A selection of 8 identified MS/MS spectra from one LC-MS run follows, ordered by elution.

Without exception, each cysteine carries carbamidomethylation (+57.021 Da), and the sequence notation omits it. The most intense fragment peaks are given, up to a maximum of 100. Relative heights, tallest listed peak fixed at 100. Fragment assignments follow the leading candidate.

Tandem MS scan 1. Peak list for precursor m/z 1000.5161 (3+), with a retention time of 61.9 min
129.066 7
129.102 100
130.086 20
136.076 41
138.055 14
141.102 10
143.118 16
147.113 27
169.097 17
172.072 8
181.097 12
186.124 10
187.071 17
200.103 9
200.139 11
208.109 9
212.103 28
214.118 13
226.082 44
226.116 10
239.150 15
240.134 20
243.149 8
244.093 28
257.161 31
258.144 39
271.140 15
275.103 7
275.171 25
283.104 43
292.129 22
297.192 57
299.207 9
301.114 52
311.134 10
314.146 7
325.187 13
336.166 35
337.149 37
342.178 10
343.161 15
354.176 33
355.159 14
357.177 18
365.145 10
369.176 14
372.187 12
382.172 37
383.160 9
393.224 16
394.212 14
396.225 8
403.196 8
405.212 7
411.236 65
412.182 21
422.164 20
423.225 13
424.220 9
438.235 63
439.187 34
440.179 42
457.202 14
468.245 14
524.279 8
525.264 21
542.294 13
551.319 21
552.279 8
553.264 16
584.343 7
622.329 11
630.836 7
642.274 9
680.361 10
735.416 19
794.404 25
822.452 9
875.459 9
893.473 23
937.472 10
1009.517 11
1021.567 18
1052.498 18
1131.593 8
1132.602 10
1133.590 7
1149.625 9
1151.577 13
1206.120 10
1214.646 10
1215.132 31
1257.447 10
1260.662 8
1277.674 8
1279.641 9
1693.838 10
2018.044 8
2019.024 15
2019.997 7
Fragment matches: y1 (147.11), y2 (275.17), y3 (438.24), y4 (551.32), y5 (680.36), y6 (794.40), y7 (893.47), y8 (1021.57), y9 (1149.63), y10 (1277.67), y14 (1693.84), y17++ (1009.52), b2 (244.09), b3 (301.11), b5 (457.20), y1-H2O (129.10), y1-NH3 (130.09), y2-H2O (257.16), y2-NH3 (258.14), y7-H2O (875.46), y9-NH3 (1132.60), y10-NH3 (1260.66), y10-NH3++ (630.84), y21-NH3++ (1206.12), b2-H2O (226.08), b3-H2O (283.10), b4-H2O (382.17), b4-NH3 (383.16), b5-NH3 (440.18), b6-H2O (552.28), b6-NH3 (553.26), internal GVG (214.12), internal NGV (271.14), internal PAK (297.19), internal PNL (325.19), internal DVQ (343.16), internal NEI (357.18), internal IYQ (405.21), internal PAKN (411.24), internal PAKNPN (622.33), internal PNLSDD (642.27), imm. Y (136.08)
Hits:
* ENGVGIPAKNPNLSDDVQQKVNEIYQK isolated at M+2 (probable)
Theoretical neutral mass: 2996.5203 Da | Share of listed intensity explained: 56% | Backbone bonds with an ion: 15 of 26

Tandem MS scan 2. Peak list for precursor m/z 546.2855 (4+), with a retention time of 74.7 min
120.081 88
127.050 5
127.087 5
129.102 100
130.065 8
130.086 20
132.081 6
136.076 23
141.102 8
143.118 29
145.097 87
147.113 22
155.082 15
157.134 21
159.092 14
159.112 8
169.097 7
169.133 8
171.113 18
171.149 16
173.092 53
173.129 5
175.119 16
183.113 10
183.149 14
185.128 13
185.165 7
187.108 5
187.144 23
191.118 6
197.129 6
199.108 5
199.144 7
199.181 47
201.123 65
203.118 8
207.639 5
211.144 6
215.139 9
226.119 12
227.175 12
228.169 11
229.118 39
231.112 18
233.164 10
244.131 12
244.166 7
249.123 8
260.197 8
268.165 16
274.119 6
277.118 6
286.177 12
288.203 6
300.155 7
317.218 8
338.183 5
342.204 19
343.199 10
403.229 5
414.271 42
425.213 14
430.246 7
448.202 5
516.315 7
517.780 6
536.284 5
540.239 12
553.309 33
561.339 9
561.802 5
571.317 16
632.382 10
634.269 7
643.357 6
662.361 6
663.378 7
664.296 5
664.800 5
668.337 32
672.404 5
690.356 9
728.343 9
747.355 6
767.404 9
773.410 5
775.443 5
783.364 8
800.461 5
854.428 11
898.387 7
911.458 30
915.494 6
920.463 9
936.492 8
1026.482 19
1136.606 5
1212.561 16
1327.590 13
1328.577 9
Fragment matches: y1 (147.11), y4 (553.31), y5 (668.34), y6 (767.40), y7 (854.43), y8 (911.46), y9 (1026.48), y10 (1212.56), y11 (1327.59), y11++ (664.30), y12++ (728.34), b2 (173.09), b3 (286.18), y1-H2O (129.10), y1-NH3 (130.09), y4-NH3 (536.28), b2-H2O (155.08), b3-H2O (268.17), a2 (145.10), internal GSV-H2O (226.12), internal GSV (244.13), internal LID (342.20), internal VKD (343.20), imm. Y (136.08), imm. W (159.09), y11++ iso1 (664.80)
Hits:
* TALIDIVKDWDGSVDSYRK isolated at M+1 (secure)
Theoretical neutral mass: 2180.1113 Da | Share of listed intensity explained: 41% | Backbone bonds with an ion: 12 of 18

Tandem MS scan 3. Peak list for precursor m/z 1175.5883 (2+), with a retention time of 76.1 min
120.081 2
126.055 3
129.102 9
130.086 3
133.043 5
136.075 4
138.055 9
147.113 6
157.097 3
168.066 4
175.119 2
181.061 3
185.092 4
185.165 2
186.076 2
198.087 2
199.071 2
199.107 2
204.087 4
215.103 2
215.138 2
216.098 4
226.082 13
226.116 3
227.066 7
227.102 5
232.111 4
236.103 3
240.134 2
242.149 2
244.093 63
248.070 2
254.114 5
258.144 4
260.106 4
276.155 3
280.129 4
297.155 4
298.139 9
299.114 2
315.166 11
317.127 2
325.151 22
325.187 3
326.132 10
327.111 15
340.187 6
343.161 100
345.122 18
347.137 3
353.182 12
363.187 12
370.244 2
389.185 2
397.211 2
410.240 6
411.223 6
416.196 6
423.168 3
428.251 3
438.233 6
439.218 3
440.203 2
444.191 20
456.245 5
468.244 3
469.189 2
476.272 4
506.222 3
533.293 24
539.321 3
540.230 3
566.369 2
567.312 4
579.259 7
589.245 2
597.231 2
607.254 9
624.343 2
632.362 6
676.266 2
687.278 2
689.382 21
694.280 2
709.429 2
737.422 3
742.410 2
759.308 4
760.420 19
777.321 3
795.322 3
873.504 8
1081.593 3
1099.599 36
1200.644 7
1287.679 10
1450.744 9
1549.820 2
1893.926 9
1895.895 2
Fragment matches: y1 (147.11), y2 (276.16), y3 (363.19), y4 (476.27), y5 (533.29), y6 (632.36), y7 (689.38), y8 (760.42), y9 (873.50), y11 (1099.60), y12 (1200.64), y13 (1287.68), y14 (1450.74), y15 (1549.82), y18 (1893.93), b2 (244.09), b3 (343.16), b4 (456.25), y1-H2O (129.10), y1-NH3 (130.09), y2-H2O (258.14), y8-H2O (742.41), y11-H2O (1081.59), b2-H2O (226.08), b2-NH3 (227.07), b3-H2O (325.15), b3-NH3 (326.13), b4-H2O (438.23), b4-NH3 (439.22), a2 (216.10), a3 (315.17), a4 (428.25), internal GV (157.10), internal PS (185.09), internal TP (199.11), internal DV (215.10), internal PE (227.10), internal CV-CO (232.11), internal IAG (242.15), internal SC (248.07), internal CV (260.11), internal PSC-H2O (327.11), internal PEI (340.19), internal PSC (345.12), internal SCV (347.14), internal PEIA (411.22), internal CVY (423.17), internal PSCV (444.19), internal PEIAG (468.24), internal PEIAGV (567.31), internal PSCVY (607.25), imm. C(cam) (133.04), imm. Y (136.08)
Hits:
* QDVIPSCVYSTPEIAGVGLSEK isolated at M+1 (secure)
Theoretical neutral mass: 2348.1570 Da | Share of listed intensity explained: 79% | Backbone bonds with an ion: 17 of 21

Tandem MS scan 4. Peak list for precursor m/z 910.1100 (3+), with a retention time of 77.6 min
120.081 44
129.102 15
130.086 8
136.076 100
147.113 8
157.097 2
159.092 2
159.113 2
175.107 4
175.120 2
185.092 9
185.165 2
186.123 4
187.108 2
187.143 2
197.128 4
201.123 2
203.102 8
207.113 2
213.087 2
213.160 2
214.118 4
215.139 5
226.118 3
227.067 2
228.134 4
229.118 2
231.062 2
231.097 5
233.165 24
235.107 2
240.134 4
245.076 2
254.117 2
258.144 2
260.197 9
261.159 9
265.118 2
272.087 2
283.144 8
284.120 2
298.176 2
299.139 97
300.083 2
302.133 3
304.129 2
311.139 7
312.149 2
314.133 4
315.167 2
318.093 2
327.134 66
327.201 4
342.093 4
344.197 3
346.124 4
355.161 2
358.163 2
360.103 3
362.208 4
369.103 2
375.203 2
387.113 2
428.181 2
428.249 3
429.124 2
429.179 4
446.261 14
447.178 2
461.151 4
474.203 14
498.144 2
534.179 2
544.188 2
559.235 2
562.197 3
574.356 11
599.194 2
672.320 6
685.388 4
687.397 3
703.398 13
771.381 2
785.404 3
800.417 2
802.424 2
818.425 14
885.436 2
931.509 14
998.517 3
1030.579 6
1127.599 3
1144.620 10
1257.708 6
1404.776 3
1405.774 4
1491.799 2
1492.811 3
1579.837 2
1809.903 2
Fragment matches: y1 (147.11), y2 (260.20), y4 (446.26), y5 (574.36), y6 (703.40), y7 (818.43), y8 (931.51), y9 (1030.58), y10 (1144.62), y11 (1257.71), y12 (1404.78), y13 (1491.80), b2 (327.13), b3 (474.20), y1-H2O (129.10), y1-NH3 (130.09), y4-H2O (428.25), y6-H2O (685.39), y7-H2O (800.42), y10-NH3 (1127.60), a2 (299.14), internal TT-CO (175.11), internal TT-H2O (185.09), internal VI-CO (185.17), internal KG (186.12), internal IT-CO (187.14), internal IT-H2O (197.13), internal ID-CO (201.12), internal TT (203.10), internal SF-CO (207.11), internal TE-H2O (213.09), internal VI (213.16), internal NV (214.12), internal IT (215.14), internal ED-H2O (227.07), internal LN (228.13), internal ID (229.12), internal DD (231.06), internal TE (231.10), internal FI-CO (233.17), internal SF (235.11), internal EK-H2O (240.13), internal ED (245.08), internal EK (258.14), internal FI (261.16), internal YF-CO (283.14), internal DDS-H2O (300.08), internal YF (311.14), internal EKG (315.17), internal DDS (318.09), internal LNV (327.20), internal EDD-H2O (342.09), internal FIT-H2O (344.20), internal TED (346.12), internal IDE (358.16), internal EDD (360.10), internal FIT (362.21), internal FLN (375.20), internal TEDD (461.15), imm. F (120.08), imm. Y (136.08), y12 iso1 (1405.77), y13 iso1 (1492.81)
Hits:
* YYFITTEDDSSFLNVIDEKGELK isolated at M+2 (secure)
Theoretical neutral mass: 2725.3011 Da | Share of listed intensity explained: 88% | Backbone bonds with an ion: 14 of 22

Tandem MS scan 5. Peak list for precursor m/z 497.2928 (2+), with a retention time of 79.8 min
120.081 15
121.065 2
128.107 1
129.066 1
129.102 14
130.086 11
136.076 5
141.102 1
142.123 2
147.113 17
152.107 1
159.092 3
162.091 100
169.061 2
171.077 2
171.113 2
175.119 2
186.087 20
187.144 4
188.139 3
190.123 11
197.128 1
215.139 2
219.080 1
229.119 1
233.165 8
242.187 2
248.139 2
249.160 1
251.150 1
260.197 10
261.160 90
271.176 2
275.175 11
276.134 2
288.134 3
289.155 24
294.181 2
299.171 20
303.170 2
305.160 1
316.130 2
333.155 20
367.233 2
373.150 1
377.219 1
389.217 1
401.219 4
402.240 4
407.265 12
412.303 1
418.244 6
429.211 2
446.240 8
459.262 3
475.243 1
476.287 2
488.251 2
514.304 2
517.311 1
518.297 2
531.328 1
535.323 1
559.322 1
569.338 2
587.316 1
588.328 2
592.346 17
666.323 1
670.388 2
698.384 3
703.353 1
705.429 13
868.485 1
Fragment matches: y1 (147.11), y2 (260.20), y3 (407.27), y4 (535.32), y5 (592.35), y6 (705.43), y7 (868.49), b2 (289.16), b3 (402.24), b4 (459.26), b5 (587.32), y1-H2O (129.10), y1-NH3 (130.09), y2-H2O (242.19), y4-H2O (517.31), y4-NH3 (518.30), a2 (261.16), a5 (559.32), internal IG (171.11), internal GQ (186.09), internal QF-CO (248.14), internal QF (276.13), internal IGQ (299.17), internal GQF (333.16), internal QFL (389.22), internal IGQF (446.24), imm. F (120.08), imm. Y (136.08)
Hits:
* [+26.0157]-VYIGQFLK (probable)
Theoretical neutral mass: 992.5695 Da | Share of listed intensity explained: 60% | Backbone bonds with an ion: 7 of 7

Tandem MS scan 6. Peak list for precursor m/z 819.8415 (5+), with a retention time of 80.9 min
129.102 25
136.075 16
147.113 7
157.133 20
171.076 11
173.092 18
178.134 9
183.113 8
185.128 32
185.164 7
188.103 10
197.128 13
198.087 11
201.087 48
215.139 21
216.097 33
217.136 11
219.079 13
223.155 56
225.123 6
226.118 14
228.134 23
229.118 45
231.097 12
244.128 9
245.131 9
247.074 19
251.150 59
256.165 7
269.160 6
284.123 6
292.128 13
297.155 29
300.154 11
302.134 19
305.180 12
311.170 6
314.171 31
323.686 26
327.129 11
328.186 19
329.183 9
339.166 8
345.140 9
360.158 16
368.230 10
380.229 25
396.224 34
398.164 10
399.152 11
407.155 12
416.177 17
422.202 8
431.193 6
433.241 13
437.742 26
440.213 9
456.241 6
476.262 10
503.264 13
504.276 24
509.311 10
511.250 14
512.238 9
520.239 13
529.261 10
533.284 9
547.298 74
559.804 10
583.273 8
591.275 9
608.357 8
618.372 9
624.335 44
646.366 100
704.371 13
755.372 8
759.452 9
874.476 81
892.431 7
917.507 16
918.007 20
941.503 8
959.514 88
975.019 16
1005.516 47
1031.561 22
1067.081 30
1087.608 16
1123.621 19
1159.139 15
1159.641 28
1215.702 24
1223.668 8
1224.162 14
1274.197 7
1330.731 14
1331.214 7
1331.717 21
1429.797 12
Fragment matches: y1 (147.11), y3 (305.18), y4 (433.24), y5 (504.28), y10 (959.51), y11 (1087.61), y12 (1215.70), y12++ (608.36), y13 (1330.73), y14 (1429.80), y17++ (917.51), y18++ (975.02), y19++ (1031.56), y20++ (1067.08), y21++ (1123.62), y22++ (1159.14), y23++ (1223.67), y25++ (1331.21), b2 (251.15), b5 (476.26), b6 (547.30), b7 (646.37), b7++ (323.69), b8 (759.45), b8++ (380.23), b9 (874.48), b9++ (437.74), b10 (1005.52), b10++ (503.26), b11++ (559.80), y1-H2O (129.10), y5-NH3++ (244.13), y10-H2O (941.50), a2 (223.16), a7 (618.37), internal LA-CO (157.13), internal AE-CO (173.09), internal LA (185.13), internal NT-CO (188.10), internal NT-H2O (198.09), internal AE (201.09), internal NT (216.10), internal ML-CO (217.14), internal DM-CO (219.08), internal PAG (226.12), internal IN (228.13), internal ID (229.12), internal TE (231.10), internal ML (245.13), internal DM (247.07), internal ALA (256.17), internal TEA-H2O (284.12), internal YQ (292.13), internal PAGA (297.16), internal ALD (300.15), internal TEA (302.13), internal INT-H2O (311.17), internal LAE (314.17), internal NTE-H2O (327.13), internal VID (328.19), internal INT (329.18), internal NTE (345.14), internal IDM (360.16), internal PAGAV (396.22), internal DYQ (407.16), internal NTEA (416.18), internal DMLA (431.19), internal QIVD (456.24), internal PAGAVI (509.31), internal LDYQ (520.24), imm. Y (136.08), y17++ iso1 (918.01), y22++ iso1 (1159.64), y23++ iso1 (1224.16), y25++ iso1 (1331.72)
Hits:
* HIPAGAVIDMLAEINTEALALDYQIVDKKPGTSIAQGTK isolated at M+3 (probable)
Theoretical neutral mass: 4091.1613 Da | Share of listed intensity explained: 86% | Backbone bonds with an ion: 25 of 38

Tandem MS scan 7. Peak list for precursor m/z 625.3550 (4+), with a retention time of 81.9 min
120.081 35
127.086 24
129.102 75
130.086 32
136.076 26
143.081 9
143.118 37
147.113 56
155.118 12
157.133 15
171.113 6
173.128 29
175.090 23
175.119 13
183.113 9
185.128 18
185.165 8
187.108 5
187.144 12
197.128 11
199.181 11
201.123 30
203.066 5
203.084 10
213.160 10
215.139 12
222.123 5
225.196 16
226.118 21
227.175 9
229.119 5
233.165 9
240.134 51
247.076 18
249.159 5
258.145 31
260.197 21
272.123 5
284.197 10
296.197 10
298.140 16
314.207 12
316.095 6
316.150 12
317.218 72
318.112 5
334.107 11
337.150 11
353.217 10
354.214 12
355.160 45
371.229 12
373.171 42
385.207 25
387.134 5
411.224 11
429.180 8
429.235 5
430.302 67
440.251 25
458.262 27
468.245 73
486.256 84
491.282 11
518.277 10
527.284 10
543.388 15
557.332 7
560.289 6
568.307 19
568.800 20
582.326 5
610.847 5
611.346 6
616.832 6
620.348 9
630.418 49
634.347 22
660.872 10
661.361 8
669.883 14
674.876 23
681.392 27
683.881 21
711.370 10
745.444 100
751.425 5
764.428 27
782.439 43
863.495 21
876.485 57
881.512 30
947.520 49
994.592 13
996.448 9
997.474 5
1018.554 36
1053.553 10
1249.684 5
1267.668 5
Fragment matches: y1 (147.11), y2 (260.20), y3 (317.22), y4 (430.30), y5 (543.39), y6 (630.42), y7 (745.44), y8 (876.49), y9 (947.52), y10 (1018.55), b2 (258.15), b3 (373.17), b4 (486.26), b6 (711.37), b9 (1053.55), b9++ (527.28), b11++ (634.35), b12++ (683.88), y1-H2O (129.10), y1-NH3 (130.09), b2-H2O (240.13), b3-H2O (355.16), b4-H2O (468.25), b9-H2O++ (518.28), b11-H2O (1249.68), b12-H2O++ (674.88), a4 (458.26), internal AA (143.08), internal LG-CO (143.12), internal LA-CO (157.13), internal LG (171.11), internal TV-CO (173.13), internal AM-CO (175.09), internal TV-H2O (183.11), internal LA (185.13), internal VL-CO (185.17), internal LT-CO (187.14), internal LT-H2O (197.13), internal IL-CO (199.18), internal TV (201.12), internal DS (203.07), internal AM (203.08), internal VL (213.16), internal LT (215.14), internal PQ (226.12), internal IL (227.18), internal DI (229.12), internal MD (247.08), internal VLA (284.20), internal VLT-H2O (296.20), internal DSI-H2O (298.14), internal VLT (314.21), internal MDS-H2O (316.10), internal DSI (316.15), internal AMD (318.11), internal MDS (334.11), internal PQK (354.21), internal SILG (371.23), internal DVLT (429.24), internal PQKDV (568.31), internal PQKDVL (681.39)
Hits:
* EKDIPQKDVLTVLAAMDSILGIK isolated at M+1 (secure)
Theoretical neutral mass: 2496.3873 Da | Share of listed intensity explained: 75% | Backbone bonds with an ion: 17 of 22

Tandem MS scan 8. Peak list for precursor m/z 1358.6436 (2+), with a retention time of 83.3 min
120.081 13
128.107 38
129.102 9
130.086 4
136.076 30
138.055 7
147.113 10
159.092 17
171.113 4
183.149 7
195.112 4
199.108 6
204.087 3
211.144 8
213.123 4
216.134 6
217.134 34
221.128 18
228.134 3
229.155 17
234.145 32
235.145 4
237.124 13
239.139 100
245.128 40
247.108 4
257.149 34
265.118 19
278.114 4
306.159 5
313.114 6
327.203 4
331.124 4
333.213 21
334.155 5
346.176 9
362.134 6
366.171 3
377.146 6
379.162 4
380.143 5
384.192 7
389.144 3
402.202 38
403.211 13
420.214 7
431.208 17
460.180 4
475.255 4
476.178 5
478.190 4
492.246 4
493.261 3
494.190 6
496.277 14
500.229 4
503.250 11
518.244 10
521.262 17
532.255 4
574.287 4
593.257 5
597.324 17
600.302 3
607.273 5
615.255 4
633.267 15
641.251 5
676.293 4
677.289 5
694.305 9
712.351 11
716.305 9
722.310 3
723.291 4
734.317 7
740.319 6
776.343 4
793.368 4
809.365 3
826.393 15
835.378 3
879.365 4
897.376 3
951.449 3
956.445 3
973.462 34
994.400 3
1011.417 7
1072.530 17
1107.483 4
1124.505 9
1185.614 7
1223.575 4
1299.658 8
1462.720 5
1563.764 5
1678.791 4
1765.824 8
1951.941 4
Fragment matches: y1 (147.11), y2 (234.15), y3 (333.21), y4 (496.28), y5 (597.32), y6 (712.35), y7 (826.39), y8 (973.46), y9 (1072.53), y10 (1185.61), y11 (1299.66), y12 (1462.72), y13 (1563.76), y14 (1678.79), y15 (1765.82), b2 (257.15), b3 (420.21), b4 (521.26), y1-H2O (129.10), y1-NH3 (130.09), y2-H2O (216.13), y7-NH3 (809.37), b2-H2O (239.14), b3-H2O (402.20), b4-H2O (503.25), b5-H2O (600.30), a1 (128.11), a2 (229.16), internal TP-CO (171.11), internal TP (199.11), internal PF-CO (217.13), internal NL (228.13), internal TY-CO (237.12), internal PF (245.13), internal TY-H2O (247.11), internal TY (265.12), internal YN (278.11), internal FW-CO (306.16), internal NDT-H2O (313.11), internal NLV (327.20), internal NDT (331.12), internal FW (334.16), internal TPF (346.18), internal DTY-H2O (362.13), internal FND (377.15), internal TYN (379.16), internal DTY (380.14), internal WSD (389.14), internal PFW (431.21), internal FNDT (478.19), internal TYNL (492.25), internal DTYN (494.19), internal TPFW (532.26), internal PFWSD (633.27), internal PFWSDT (734.32), imm. F (120.08), imm. Y (136.08), imm. W (159.09)
Hits:
* [+42.0106]-ITYTPFWSDTYNLVFNDTYVSK (probable)
Theoretical neutral mass: 2715.2745 Da | Share of listed intensity explained: 78% | Backbone bonds with an ion: 18 of 21

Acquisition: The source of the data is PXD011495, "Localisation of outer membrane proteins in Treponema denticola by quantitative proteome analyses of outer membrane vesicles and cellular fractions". The biological source of the sample is Treponema denticola ATCC 35405. Sample conditions: strain: ATCC 35405. Cleaved with trypsin. The mass spectrometer used for acquisition was Q Exactive.